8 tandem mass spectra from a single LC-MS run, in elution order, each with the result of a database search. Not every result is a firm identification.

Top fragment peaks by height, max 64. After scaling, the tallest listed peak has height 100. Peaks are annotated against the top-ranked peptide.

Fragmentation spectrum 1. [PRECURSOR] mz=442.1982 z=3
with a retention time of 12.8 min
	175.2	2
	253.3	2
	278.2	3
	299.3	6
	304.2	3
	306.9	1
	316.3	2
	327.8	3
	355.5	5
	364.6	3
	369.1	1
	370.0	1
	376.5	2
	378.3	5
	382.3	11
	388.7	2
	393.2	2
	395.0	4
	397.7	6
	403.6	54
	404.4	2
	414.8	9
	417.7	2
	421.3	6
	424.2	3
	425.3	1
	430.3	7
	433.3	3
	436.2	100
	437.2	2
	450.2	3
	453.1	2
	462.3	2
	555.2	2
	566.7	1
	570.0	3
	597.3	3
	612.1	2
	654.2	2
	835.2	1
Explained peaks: 304.2 (y2 +ER), 403.6 (y3 +V), 364.6 (y6^2 +GTS[+79.9663]), 450.2 (b2 +[+229.1629]-YG), 597.3 (b3 +M[+15.9949]), 378.3 (b5^2 +GT), 436.2 (precursor-18^3), 404.4 (y3 13C)
Candidates, best first:
* [+229.1629]-YGM[+15.9949]GTS[+79.9663]VER, 90%
* [+229.1629]-YGM[+15.9949]GT[+79.9663]SVER, 5%
Positional isomers that this scan does not fully resolve.

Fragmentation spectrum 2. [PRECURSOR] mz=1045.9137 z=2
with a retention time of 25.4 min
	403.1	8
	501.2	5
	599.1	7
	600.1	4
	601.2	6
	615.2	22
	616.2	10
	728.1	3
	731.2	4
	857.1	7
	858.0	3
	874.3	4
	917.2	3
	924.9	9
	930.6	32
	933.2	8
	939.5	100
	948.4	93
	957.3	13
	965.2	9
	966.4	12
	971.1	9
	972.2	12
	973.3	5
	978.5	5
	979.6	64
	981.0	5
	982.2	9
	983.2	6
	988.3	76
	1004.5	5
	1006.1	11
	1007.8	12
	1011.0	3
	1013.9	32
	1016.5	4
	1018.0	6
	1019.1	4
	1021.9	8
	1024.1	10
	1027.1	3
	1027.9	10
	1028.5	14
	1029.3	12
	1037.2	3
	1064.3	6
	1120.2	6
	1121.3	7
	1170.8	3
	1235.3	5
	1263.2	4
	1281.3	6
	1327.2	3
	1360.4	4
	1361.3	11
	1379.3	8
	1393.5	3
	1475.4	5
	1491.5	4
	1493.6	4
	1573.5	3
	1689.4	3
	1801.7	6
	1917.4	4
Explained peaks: 403.1 (y3 +LDR), 615.2 (y5 +PD), 966.4 (y8 +PSS[+79.9663]), 1120.2 (y10 +GP), 599.1 (b3 +[+229.1629]-SS[+79.9663]D), 728.1 (b4 +E), 857.1 (b5 +E), 971.1 (b6 +N), 1028.5 (b7 +G), 1573.5 (b12), 1801.7 (b14 +DL), 965.2 (y9-98), 501.2 (b3-98), 1281.3 (a10), 616.2 (y5 13C), 858.0 (b5 13C)
Candidates, best first:
* [+229.1629]-SS[+79.9663]DEENGPPSS[+79.9663]PDLDR, 45%
* [+229.1629]-S[+79.9663]SDEENGPPSS[+79.9663]PDLDR, 40%
* [+229.1629]-SS[+79.9663]DEENGPPS[+79.9663]SPDLDR, 5%
* [+229.1629]-S[+79.9663]SDEENGPPS[+79.9663]SPDLDR, 5%
Positional isomers that this scan does not fully resolve.

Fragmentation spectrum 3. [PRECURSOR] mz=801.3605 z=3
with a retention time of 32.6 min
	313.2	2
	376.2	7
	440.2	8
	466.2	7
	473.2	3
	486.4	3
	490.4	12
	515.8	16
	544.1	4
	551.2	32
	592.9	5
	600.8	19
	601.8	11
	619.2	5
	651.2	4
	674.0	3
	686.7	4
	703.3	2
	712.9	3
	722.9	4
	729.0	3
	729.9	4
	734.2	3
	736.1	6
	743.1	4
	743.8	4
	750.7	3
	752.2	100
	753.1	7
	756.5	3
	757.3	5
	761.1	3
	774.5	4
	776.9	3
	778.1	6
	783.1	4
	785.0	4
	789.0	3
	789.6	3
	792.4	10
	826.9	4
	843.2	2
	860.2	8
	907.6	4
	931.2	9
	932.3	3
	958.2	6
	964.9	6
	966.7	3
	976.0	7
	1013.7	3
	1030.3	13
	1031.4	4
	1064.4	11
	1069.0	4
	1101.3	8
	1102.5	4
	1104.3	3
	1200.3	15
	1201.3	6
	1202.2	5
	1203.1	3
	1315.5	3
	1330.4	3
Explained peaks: 376.2 (y1 +K[+229.1629]), 490.4 (y2 +N), 619.2 (y3 +E), 734.2 (y4 +D), 958.2 (y6 +GS[+79.9663]), 651.2 (y9^2 +VDE), 686.7 (y10^2 +A), 674.0 (b4), 931.2 (b6 +QE), 1030.3 (b7 +V), 515.8 (b7^2), 1101.3 (b8 +A), 551.2 (b8^2), 1200.3 (b9 +V), 600.8 (b9^2), 1315.5 (b10 +D), 860.2 (y6-98), 1104.3 (y8-98), 752.2 (y12-98^2), 843.2 (b14-98^2), 964.9 (b16-98^2), 932.3 (b6 13C), 1031.4 (b7 13C), 1102.5 (b8 13C), 1201.3 (b9 13C)
Candidates, best first:
* [+229.1629]-EEGEQEVAVDEGS[+79.9663]DENK[+229.1629], 99%

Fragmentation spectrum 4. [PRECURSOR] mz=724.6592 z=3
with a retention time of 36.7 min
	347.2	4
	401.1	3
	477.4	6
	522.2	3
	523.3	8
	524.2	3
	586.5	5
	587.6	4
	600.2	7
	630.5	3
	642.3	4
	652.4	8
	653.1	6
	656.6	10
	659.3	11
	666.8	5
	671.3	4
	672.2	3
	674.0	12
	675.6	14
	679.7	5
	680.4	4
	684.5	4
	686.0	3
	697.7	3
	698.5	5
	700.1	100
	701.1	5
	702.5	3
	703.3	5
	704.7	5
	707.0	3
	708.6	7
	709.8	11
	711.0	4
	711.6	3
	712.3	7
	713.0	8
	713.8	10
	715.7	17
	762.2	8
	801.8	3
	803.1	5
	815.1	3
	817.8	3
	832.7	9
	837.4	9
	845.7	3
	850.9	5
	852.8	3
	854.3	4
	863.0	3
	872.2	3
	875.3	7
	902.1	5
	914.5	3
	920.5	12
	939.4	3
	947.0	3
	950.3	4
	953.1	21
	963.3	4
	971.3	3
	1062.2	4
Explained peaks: 656.6 (b10^2), 762.2 (y6-98), 837.4 (b13-98^2), 659.3 (a4)
Candidates, best first:
* [+229.1629]-TEVQGASC[+57.0215]HLEYS[+79.9663]PER, 70%
* something unlisted, 30%

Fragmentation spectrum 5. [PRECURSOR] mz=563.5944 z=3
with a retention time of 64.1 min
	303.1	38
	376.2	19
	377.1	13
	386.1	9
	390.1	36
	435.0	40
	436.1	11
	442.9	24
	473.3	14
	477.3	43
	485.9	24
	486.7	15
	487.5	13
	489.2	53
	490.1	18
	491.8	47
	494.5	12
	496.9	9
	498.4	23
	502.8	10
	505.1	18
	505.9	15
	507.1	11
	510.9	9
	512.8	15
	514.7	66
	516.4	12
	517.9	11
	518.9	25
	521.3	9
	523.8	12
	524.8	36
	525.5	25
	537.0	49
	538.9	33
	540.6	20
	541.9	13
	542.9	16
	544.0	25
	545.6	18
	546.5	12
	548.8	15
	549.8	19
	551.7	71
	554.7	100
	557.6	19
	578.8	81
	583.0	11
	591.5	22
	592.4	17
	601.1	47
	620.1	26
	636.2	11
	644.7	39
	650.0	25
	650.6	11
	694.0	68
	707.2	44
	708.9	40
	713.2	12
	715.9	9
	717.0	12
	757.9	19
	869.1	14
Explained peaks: nothing assigned
Candidates, best first: unknown

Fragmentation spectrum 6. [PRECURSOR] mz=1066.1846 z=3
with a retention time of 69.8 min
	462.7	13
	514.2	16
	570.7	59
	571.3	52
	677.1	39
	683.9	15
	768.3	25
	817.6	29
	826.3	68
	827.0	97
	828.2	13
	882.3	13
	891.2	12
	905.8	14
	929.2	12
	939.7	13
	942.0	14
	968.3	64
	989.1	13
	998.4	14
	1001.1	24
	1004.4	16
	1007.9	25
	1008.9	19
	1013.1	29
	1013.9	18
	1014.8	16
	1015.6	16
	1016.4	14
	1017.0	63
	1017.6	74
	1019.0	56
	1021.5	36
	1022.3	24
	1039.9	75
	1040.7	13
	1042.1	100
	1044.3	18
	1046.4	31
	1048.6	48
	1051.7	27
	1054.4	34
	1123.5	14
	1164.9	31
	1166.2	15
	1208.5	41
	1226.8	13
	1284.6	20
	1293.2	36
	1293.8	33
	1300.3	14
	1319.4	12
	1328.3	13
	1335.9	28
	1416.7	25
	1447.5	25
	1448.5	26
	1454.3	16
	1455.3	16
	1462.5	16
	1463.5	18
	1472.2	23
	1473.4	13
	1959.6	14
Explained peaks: 768.3 (y7), 462.7 (y8^2 +R), 570.7 (y10^2 +SE), 677.1 (y12^2 +PD), 826.3 (y15^2 +PTT), 891.2 (y16^2 +E), 942.0 (y17^2 +T), 1013.9 (y19^2 +GS), 1042.1 (y20^2 +G), 1164.9 (y23^2 +SAS), 1208.5 (y24^2 +S), 1293.2 (y26^2 +GI), 1416.7 (b13), 817.6 (y15-18^2), 571.3 (b4-98), 514.2 (b3-98 or b8^2)
Candidates, best first:
* [+229.1629]-TNS[+79.9663]GISSASGGSTEPTTPDSERPAQALLR, 50%
* [+229.1629]-T[+79.9663]NSGISSASGGSTEPTTPDSERPAQALLR, 35%
* [+229.1629]-TNSGIS[+79.9663]SASGGSTEPTTPDSERPAQALLR, 5%
Positional isomers that this scan does not fully resolve.

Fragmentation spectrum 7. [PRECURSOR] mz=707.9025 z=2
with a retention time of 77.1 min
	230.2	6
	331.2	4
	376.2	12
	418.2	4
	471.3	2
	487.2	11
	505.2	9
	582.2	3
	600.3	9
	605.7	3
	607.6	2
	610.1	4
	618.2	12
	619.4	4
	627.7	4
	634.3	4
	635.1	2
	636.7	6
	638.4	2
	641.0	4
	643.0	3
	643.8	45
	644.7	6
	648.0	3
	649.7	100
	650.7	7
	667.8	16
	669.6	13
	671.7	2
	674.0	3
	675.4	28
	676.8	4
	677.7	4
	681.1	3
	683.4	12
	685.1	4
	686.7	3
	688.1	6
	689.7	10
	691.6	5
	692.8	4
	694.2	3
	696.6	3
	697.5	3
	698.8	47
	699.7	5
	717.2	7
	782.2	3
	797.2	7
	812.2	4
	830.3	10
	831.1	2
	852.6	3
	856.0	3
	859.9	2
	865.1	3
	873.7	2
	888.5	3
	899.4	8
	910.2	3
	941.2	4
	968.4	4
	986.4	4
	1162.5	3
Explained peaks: 376.2 (y1 +K[+229.1629]), 505.2 (y2 +E), 618.2 (y3 +L), 830.3 (y5 +LV), 331.2 (b1 +[+229.1629]-T), 418.2 (b2 +S), 797.2 (b5 +S[+79.9663]LV), 899.4 (y6-98), 986.4 (y7-98), 487.2 (b3-98), 600.3 (y3-18 or b4-98), 698.8 (precursor-18^2), 619.4 (y3 13C)
Candidates, best first:
* [+229.1629]-TSS[+79.9663]LVLEK[+229.1629], 95%

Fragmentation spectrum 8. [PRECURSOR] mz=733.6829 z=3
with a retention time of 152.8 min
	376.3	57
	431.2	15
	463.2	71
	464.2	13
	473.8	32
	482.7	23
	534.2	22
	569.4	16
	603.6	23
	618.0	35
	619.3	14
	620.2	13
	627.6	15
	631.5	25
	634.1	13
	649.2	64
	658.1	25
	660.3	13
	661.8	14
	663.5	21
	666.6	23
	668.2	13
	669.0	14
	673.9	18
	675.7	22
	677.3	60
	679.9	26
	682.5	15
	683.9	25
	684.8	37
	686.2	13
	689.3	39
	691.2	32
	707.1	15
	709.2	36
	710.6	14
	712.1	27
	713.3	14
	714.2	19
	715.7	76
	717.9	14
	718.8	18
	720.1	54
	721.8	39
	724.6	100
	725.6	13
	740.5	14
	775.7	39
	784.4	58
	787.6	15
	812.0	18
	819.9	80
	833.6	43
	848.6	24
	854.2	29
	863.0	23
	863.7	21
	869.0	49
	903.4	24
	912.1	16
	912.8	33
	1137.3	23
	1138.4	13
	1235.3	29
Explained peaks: 376.3 (y1 +K[+229.1629]), 463.2 (y2 +S), 534.2 (y3 +A), 649.2 (y4 +D), 720.1 (y5 +A), 482.7 (y7^2 +PF), 1235.3 (b10), 666.6 (b11^2 +P), 740.5 (b12^2 +F), 775.7 (b13^2 +A), 833.6 (b14^2 +D), 869.0 (b15^2 +A), 912.8 (b16^2 +S), 1137.3 (b10-98), 691.2 (b12-98^2), 784.4 (b14-98^2), 819.9 (b15-98^2), 903.4 (y14^2 or b16-18^2), 464.2 (y2 13C), 1138.4 (b10-98 13C)
Candidates, best first:
* [+42.0106]-S[+79.9663]AIQNLHSFDPFADASK[+229.1629], 95%

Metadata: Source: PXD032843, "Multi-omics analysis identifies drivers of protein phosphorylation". Sample species: Mus musculus. Peptides were produced with trypsin as the protease. For these spectra the fragmentation method was CID. Expect fragment mass errors of up to 0.5 m/z.